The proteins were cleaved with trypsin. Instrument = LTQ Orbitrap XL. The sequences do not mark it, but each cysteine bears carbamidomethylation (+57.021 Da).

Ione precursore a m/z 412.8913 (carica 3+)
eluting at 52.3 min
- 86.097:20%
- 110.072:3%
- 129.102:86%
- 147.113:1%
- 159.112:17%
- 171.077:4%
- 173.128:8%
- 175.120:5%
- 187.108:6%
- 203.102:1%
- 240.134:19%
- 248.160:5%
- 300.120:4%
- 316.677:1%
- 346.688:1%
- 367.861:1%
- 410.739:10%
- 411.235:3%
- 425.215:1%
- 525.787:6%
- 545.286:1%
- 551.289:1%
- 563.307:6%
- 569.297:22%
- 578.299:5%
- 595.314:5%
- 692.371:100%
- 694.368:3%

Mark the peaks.
86.097 is Imm-L/I | 159.112 is a2 | 175.120 is y1 | 187.108 is b2 | 346.688 is y6 2+ | 410.739 is y7 2+ | 425.215 is y3 | 525.787 is y9 2+ | 545.286 is b5 | 569.297 is y10 2+ | 578.299 is y5-NH3 | 595.314 is y5 | 692.371 is y6

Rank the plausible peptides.
VSTEKPGISYR
Match probability: 99%
Not ruled out: n/a